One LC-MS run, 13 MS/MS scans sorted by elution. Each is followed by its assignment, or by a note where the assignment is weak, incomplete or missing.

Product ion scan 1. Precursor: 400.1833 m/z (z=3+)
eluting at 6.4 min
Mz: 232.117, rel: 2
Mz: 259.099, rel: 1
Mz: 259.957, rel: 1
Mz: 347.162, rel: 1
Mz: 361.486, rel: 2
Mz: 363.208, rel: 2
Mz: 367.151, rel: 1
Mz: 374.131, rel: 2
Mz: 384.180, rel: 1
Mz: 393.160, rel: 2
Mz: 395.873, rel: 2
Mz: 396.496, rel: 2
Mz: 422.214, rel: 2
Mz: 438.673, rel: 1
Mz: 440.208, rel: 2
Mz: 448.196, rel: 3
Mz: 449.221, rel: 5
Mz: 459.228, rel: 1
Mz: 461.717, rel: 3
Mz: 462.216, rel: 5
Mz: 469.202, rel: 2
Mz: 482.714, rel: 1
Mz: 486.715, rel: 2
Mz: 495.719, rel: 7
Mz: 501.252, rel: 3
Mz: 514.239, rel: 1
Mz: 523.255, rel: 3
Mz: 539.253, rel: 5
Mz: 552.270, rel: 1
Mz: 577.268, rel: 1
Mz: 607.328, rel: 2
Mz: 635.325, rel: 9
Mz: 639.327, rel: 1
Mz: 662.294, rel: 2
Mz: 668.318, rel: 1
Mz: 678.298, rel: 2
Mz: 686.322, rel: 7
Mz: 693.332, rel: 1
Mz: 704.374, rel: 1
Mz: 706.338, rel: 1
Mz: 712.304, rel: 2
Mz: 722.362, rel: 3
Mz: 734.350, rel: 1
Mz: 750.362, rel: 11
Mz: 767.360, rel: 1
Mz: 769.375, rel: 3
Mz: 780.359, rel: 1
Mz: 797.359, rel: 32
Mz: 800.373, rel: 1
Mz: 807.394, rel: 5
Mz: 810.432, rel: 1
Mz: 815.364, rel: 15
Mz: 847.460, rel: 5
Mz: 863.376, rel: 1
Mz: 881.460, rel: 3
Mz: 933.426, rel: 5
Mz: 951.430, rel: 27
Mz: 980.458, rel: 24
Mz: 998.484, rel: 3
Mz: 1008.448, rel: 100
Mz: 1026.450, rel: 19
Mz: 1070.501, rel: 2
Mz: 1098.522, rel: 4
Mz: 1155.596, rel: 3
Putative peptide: EFDGKTHPGGPG 65%; alternatively something else 35%
Annotation: 374.131 = b3-H2O, 384.180 = y5, 448.196 = b8-NH3++, 461.717 = y10++, 577.268 = b5, 678.298 = b6, 797.359 = b7-H2O, 807.394 = y9, 815.364 = b7, 951.430 = b9-H2O, 1008.448 = b10-H2O, 1026.450 = b10

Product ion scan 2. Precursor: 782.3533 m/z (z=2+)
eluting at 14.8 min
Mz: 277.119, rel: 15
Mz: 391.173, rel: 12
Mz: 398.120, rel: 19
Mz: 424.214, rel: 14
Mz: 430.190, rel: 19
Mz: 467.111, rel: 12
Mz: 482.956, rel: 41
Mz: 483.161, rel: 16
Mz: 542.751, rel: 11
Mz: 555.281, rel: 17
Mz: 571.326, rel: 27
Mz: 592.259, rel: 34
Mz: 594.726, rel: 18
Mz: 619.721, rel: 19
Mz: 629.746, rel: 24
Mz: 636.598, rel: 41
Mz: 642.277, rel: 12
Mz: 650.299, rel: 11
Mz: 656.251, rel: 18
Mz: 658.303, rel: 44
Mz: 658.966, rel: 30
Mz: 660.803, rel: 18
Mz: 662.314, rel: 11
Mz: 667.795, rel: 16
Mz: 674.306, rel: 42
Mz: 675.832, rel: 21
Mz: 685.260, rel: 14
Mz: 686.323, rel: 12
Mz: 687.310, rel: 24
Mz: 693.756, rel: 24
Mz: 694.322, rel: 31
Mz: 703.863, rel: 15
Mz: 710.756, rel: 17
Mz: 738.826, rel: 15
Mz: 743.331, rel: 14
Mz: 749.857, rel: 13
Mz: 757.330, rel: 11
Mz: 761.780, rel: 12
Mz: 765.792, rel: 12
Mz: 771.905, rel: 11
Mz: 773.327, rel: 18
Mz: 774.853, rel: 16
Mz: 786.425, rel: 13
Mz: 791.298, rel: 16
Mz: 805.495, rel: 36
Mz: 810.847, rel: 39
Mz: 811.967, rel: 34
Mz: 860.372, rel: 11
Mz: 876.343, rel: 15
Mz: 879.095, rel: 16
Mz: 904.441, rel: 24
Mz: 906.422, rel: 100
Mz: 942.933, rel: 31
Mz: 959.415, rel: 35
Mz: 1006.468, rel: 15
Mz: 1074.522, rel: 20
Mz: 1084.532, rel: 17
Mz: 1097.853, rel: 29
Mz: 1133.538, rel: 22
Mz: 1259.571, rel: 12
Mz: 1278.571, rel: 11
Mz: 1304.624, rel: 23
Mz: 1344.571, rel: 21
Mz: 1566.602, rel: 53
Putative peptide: no reliable match

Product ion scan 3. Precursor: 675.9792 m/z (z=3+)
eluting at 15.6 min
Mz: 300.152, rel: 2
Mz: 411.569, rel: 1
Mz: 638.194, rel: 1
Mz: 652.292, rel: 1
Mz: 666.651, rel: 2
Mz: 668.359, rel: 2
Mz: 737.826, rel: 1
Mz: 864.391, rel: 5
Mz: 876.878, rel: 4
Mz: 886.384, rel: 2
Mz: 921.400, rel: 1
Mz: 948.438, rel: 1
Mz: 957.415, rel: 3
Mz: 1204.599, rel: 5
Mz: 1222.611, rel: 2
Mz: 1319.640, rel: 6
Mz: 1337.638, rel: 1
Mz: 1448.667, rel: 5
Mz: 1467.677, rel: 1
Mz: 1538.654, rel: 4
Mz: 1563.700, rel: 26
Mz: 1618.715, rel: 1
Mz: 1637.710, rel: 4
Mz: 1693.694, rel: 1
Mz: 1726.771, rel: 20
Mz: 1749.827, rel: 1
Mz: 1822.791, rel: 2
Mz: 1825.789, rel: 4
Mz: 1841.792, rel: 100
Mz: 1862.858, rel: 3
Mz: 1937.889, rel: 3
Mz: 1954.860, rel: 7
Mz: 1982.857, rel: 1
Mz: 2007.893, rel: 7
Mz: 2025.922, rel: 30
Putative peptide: no confident match

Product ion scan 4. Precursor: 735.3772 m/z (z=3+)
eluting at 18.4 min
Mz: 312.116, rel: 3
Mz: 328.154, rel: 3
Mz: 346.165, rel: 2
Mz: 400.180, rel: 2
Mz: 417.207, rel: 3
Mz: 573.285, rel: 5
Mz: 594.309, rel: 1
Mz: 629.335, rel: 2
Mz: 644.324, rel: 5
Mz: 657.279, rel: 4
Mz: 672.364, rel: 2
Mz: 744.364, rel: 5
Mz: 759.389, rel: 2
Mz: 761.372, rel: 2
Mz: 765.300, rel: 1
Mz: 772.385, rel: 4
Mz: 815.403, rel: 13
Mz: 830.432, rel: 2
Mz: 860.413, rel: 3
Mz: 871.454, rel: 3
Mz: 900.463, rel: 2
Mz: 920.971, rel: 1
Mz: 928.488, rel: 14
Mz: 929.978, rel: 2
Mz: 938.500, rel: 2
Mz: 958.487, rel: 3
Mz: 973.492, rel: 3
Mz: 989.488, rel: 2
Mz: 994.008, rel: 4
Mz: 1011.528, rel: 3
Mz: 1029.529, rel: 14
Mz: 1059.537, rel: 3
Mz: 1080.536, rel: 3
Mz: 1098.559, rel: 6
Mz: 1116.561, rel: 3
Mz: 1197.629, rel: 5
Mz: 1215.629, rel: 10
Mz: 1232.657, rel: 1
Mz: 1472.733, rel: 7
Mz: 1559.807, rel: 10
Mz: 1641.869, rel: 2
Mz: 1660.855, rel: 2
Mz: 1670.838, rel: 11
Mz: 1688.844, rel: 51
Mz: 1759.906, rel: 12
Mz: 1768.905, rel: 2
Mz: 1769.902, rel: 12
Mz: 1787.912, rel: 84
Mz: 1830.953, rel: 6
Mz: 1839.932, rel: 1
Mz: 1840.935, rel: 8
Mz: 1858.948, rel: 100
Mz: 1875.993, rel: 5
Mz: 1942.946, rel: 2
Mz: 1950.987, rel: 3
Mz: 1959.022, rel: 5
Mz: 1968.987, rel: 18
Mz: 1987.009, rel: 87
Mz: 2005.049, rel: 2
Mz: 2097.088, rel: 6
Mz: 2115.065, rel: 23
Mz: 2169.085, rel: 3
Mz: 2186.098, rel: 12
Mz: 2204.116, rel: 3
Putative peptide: no confident match

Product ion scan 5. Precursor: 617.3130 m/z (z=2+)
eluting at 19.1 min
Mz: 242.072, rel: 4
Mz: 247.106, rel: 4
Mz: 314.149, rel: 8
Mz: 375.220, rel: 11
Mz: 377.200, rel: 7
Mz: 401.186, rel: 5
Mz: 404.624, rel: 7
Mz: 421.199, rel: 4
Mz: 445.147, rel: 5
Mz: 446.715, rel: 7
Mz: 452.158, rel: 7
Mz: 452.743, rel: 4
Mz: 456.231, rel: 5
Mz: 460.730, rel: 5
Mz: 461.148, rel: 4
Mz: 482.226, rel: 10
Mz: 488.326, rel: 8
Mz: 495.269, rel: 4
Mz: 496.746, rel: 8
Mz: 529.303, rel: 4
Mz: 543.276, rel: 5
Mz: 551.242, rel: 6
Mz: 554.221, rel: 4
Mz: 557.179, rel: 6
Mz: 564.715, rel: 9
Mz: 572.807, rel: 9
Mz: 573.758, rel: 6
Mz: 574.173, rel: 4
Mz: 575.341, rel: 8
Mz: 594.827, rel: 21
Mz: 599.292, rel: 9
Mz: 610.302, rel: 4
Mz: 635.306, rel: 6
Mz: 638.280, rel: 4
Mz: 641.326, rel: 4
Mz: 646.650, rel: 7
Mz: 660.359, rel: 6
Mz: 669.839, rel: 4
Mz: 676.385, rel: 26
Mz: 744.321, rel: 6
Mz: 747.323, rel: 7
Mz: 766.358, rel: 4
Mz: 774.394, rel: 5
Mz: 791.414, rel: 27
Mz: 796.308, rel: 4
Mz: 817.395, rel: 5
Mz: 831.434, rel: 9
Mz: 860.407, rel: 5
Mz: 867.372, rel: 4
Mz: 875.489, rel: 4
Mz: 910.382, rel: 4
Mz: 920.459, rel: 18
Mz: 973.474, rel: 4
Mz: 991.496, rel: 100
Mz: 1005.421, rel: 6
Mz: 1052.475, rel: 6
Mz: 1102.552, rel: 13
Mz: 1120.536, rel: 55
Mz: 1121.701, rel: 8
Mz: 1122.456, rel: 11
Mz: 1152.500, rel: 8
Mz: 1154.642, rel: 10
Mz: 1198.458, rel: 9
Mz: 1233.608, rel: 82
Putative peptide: IEAEDTSLLDK 99%
Annotation: 375.220 = y3, 460.730 = y8++, 575.341 = y5, 676.385 = y6, 774.394 = y7-NH3, 791.414 = y7, 920.459 = y8, 973.474 = y9-H2O, 991.496 = y9, 1120.536 = y10

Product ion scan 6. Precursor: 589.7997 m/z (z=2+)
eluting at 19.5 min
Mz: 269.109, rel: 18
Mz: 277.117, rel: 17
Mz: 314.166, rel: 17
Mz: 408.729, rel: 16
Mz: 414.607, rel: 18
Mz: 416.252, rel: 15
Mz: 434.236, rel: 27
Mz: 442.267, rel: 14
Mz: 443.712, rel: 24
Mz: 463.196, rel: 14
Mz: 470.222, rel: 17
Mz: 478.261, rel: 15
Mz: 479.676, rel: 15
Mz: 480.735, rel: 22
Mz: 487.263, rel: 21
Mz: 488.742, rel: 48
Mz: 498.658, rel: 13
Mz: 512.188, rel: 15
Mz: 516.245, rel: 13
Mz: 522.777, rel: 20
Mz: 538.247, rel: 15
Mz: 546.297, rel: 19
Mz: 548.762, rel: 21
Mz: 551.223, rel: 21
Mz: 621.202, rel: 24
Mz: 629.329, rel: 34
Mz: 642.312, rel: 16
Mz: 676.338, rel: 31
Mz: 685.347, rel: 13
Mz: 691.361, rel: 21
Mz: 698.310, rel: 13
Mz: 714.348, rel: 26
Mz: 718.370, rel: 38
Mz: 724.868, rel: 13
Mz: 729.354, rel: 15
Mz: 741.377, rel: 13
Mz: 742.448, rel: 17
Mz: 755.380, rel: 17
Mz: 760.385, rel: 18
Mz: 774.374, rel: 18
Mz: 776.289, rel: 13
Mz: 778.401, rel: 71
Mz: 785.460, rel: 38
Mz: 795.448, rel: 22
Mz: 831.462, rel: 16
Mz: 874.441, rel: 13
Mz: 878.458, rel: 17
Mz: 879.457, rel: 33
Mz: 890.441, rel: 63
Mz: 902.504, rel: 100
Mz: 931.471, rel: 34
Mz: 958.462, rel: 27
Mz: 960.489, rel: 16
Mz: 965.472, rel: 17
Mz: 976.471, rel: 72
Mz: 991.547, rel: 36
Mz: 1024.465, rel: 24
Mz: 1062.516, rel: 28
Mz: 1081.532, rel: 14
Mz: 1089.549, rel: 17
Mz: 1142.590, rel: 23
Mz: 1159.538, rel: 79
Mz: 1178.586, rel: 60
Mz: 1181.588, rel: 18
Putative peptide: FEALKEGGGSLA 65%; alternatively something else 35%
Annotation: 277.117 = b2, 442.267 = int(EALK), 488.742 = b10++, 718.370 = b6, 831.462 = y9, 902.504 = y10, 958.462 = b10-H2O, 976.471 = b10, 1089.549 = b11

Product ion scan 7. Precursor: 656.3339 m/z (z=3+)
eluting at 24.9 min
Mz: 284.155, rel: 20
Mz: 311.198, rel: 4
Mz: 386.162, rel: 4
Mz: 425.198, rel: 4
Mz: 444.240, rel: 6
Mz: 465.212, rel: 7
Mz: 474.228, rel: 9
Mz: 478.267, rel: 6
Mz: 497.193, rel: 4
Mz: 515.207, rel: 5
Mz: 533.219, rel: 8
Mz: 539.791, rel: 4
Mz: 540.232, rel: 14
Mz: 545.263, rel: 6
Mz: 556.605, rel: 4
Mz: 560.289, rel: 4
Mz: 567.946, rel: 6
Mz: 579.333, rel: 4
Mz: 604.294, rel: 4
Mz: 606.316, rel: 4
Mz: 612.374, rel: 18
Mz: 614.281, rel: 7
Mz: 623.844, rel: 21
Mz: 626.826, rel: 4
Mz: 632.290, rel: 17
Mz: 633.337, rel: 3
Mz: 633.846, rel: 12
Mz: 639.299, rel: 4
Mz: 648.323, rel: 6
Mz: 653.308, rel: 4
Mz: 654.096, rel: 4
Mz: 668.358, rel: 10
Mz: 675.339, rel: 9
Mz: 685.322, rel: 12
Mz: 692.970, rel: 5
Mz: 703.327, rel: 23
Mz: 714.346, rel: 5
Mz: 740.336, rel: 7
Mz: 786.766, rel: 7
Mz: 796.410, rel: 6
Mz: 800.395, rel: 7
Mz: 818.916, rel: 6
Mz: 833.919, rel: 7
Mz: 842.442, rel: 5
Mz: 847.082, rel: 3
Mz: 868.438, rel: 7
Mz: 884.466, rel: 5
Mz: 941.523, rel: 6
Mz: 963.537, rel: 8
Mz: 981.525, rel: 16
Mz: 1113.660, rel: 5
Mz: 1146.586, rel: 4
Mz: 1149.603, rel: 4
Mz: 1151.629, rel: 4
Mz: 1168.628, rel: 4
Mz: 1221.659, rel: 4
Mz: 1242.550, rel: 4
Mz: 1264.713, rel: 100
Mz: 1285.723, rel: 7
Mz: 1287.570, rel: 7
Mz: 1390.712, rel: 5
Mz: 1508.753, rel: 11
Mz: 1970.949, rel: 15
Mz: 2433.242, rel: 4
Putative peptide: SAASSEVAPPETDISKLPPA 90%
Annotation: 284.155 = y3, 386.162 = b5-H2O, 515.207 = b6-H2O, 533.219 = b6, 540.232 = int(PPETD), 604.294 = a7, 612.374 = y6, 614.281 = b7-H2O, 623.844 = y12-H2O++, 632.290 = b7, 668.358 = y13++, 685.322 = b8-H2O, 703.327 = b8, 833.919 = b17-NH3++, 842.442 = b17++, 941.523 = y9, 1149.603 = y11-H2O, 1242.550 = b13

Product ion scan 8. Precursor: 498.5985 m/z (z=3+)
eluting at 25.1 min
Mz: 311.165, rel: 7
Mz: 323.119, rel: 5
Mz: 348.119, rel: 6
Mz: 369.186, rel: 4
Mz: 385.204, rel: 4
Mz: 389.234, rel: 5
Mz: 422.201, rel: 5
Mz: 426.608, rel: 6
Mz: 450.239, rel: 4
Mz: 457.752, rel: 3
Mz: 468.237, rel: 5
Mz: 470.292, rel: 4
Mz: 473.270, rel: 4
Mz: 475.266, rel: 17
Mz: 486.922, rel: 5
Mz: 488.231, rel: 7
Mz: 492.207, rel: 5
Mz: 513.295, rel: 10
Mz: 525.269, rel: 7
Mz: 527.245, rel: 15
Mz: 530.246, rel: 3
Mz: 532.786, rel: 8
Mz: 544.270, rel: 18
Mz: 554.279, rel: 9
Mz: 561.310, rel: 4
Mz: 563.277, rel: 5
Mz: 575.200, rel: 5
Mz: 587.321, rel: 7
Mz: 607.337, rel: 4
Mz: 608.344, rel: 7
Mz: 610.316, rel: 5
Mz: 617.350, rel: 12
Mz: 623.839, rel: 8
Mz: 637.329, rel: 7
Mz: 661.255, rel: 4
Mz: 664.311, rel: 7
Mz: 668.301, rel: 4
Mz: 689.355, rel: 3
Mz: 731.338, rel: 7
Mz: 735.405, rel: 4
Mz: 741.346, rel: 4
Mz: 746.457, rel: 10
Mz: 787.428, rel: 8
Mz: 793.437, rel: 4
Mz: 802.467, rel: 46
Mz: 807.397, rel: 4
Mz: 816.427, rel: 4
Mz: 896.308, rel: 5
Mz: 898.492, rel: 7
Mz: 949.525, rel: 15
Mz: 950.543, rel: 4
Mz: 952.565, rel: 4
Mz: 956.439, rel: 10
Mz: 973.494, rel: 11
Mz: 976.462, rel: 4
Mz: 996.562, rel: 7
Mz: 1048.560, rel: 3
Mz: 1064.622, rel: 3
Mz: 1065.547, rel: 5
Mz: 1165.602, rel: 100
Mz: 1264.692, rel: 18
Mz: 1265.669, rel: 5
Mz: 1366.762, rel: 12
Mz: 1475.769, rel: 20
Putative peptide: QTVTDFGKDLIEK 99%
Annotation: 389.234 = y3, 470.292 = int(KDLI), 475.266 = y8++, 488.231 = b9-NH3++, 527.245 = b5-H2O, 532.786 = y9++, 544.270 = b10-H2O++, 617.350 = y5, 623.839 = y11-H2O++, 731.338 = b7-H2O, 802.467 = y7, 949.525 = y8, 1165.602 = y10, 1264.692 = y11

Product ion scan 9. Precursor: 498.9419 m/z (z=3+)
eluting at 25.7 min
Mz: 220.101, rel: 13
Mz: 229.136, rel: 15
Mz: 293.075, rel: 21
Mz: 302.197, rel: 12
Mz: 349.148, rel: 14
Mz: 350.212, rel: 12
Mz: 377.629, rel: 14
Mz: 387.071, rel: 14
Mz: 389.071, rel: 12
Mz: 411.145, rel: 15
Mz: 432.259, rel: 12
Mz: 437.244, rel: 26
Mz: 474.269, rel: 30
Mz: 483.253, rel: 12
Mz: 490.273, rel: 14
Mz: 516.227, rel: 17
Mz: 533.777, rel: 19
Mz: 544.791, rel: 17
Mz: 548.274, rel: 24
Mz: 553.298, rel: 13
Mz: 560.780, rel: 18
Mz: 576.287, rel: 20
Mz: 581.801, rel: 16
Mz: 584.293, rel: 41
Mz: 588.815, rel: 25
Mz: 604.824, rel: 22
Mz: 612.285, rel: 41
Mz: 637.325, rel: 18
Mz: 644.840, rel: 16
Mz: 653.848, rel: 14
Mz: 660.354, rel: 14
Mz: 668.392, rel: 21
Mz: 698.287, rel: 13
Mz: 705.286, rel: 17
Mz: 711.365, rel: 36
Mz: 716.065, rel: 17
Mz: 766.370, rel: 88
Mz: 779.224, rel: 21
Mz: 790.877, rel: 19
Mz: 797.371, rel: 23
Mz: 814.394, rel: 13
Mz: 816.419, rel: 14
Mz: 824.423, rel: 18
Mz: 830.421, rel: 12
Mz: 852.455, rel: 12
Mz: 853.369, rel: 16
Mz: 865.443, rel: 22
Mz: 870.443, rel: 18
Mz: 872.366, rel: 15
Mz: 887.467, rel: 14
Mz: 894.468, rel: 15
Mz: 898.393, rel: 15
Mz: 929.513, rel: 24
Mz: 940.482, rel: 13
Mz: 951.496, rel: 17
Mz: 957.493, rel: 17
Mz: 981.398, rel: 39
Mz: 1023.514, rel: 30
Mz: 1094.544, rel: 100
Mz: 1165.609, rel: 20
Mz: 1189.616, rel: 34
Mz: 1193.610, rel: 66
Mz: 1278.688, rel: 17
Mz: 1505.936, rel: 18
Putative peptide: VHLSAEEKEAVLGL 99%
Annotation: 350.212 = b3, 437.244 = b4, 490.273 = b5-H2O, 516.227 = int(EEKE), 637.325 = b6, 644.840 = b12-H2O++, 653.848 = b12++, 766.370 = b7, 894.468 = b8, 1023.514 = b9, 1094.544 = b10, 1165.609 = a11, 1193.610 = b11

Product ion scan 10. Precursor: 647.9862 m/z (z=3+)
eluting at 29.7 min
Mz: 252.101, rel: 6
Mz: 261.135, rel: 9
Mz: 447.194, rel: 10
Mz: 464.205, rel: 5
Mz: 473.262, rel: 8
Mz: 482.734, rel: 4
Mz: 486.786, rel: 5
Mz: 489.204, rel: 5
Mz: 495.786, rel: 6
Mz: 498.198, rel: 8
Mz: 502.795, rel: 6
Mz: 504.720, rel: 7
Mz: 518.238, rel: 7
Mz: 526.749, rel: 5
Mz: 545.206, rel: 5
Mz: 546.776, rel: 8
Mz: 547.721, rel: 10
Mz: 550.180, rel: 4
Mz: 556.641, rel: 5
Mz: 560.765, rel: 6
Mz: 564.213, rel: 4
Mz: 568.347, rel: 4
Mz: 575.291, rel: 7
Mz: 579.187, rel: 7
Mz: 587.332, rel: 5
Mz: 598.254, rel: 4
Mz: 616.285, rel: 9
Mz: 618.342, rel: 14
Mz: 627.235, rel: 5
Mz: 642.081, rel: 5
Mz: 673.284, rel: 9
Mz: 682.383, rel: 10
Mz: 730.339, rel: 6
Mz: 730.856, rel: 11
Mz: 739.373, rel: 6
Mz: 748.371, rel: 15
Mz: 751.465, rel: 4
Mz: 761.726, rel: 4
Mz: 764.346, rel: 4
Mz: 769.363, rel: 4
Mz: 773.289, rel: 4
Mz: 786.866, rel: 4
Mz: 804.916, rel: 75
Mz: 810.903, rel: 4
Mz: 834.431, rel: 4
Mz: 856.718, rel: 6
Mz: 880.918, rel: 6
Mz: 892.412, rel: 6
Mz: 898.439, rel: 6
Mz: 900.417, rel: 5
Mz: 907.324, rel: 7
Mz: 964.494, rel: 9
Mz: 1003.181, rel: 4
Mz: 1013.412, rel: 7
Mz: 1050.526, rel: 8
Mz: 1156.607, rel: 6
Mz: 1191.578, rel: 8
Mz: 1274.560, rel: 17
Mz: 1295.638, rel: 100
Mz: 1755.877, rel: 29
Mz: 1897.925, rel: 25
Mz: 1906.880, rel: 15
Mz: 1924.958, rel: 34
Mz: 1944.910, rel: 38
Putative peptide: WFIDNEEQEYIKTVK 50%; alternatively something else 50%
Annotation: 495.786 = y8-H2O++, 739.373 = y12-H2O++, 748.371 = y12++, 751.465 = y6, 804.916 = y13++, 898.439 = b14++, 1755.877 = y14

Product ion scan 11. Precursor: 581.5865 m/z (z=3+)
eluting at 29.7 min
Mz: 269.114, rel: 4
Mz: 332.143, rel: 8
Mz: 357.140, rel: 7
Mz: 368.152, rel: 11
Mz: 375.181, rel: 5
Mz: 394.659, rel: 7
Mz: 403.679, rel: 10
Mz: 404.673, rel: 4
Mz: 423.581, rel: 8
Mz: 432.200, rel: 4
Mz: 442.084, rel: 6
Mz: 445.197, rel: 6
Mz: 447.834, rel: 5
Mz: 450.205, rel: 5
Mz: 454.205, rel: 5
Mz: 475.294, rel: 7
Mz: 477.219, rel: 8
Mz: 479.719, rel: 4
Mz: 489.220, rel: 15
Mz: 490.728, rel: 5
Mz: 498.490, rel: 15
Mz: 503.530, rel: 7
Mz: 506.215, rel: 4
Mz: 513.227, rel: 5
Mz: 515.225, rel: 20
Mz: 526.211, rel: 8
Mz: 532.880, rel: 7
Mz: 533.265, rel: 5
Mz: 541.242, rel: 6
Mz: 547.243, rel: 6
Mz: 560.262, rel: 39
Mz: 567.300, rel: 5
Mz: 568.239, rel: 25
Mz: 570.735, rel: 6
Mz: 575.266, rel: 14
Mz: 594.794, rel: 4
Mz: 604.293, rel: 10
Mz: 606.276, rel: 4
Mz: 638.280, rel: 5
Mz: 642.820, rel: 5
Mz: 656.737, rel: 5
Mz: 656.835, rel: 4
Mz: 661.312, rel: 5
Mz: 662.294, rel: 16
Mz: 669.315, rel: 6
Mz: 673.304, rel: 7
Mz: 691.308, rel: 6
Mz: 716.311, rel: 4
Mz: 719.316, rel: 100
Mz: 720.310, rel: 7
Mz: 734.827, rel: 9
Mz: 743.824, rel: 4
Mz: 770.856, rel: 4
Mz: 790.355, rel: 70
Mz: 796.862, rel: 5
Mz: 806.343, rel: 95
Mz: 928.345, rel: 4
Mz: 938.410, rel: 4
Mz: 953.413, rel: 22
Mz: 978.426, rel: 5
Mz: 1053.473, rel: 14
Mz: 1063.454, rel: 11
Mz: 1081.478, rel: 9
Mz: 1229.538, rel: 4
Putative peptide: THPGGPGSDFAGFFHPD 99%
Annotation: 357.140 = int(PGSD), 368.152 = y3, 375.181 = b4-H2O, 403.679 = b9++, 432.200 = b5-H2O, 450.205 = b5, 515.225 = y4, 541.242 = b12++, 604.293 = b7, 638.280 = y12-H2O++, 662.294 = y5, 673.304 = b8-H2O, 691.308 = b8, 719.316 = y6, 743.824 = y15-H2O++, 790.355 = y7, 806.343 = b9, 953.413 = b10, 1053.473 = a12, 1063.454 = b12-H2O, 1081.478 = b12

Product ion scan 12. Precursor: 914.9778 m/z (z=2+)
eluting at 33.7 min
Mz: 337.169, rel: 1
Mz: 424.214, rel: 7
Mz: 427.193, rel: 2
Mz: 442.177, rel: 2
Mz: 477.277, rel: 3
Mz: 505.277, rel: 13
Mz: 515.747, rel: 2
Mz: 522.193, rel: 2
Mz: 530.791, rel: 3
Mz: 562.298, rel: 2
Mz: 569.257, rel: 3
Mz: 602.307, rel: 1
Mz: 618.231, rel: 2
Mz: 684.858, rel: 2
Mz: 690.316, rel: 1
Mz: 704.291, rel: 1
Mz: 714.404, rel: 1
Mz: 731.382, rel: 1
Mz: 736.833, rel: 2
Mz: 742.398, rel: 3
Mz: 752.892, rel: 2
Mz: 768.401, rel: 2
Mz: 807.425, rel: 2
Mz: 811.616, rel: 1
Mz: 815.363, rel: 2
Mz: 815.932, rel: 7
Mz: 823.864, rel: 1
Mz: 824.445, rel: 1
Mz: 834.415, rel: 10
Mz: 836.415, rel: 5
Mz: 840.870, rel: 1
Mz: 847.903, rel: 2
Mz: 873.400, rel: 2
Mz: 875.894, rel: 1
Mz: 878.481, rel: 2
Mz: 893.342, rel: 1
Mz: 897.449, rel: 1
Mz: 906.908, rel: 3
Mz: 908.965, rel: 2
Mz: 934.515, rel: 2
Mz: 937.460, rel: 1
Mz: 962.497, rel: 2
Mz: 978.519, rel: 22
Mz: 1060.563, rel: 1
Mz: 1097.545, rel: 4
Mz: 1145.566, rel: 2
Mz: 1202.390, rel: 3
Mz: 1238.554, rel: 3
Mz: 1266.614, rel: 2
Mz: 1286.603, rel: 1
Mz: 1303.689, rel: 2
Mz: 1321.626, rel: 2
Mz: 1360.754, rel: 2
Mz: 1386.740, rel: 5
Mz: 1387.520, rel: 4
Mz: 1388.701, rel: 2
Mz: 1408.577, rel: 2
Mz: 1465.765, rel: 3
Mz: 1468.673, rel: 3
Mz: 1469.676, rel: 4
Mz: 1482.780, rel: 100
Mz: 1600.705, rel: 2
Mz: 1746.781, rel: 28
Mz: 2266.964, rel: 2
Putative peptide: QAFPPPNVPGPRFPPPN 60%; alternatively something else 40%
Annotation: 424.214 = y4, 427.193 = b4-NH3, 505.277 = int(PPPNV), 530.791 = y10-NH3++, 562.298 = int(PPNVPG), 684.858 = y13-NH3++, 807.425 = y7-NH3, 824.445 = y7, 834.415 = b8-NH3, 978.519 = y9, 1060.563 = y10-NH3, 1388.701 = b13-NH3, 1465.765 = y14-NH3, 1482.780 = y14

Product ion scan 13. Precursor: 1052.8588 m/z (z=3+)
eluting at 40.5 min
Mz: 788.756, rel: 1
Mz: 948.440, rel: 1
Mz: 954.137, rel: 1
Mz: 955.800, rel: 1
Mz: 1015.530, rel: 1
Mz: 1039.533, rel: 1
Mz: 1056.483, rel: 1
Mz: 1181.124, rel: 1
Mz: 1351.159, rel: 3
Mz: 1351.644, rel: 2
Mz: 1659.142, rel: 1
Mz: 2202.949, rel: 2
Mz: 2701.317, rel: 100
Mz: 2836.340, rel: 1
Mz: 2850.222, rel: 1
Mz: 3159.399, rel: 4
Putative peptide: LDNLQQEIDFLTALYQAELSQM[Oxidation]QTQIS 60%; alternatively something else 40%
Annotation: 2701.317 = y23

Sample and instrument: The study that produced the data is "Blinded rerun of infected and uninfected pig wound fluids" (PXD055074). The biological material was derived from Sus scrofa domesticus. Wound fluid from dressings; 500 µg protein in 6 M urea/RapiGest, 30 kDa filtrate kept as peptidome, C18 spin column cleanup; Evosep One, 15 cm C18, 30 samples/day, timsTOF HT DDA-PASEF. Sample details: material: wound fluid from dressing; time: 24 hours post infection (day 1); extract: endogenous peptides (30 kDa filtrate). Cleaved with trypsin. Measurements were performed with timsTOF HT as the instrument.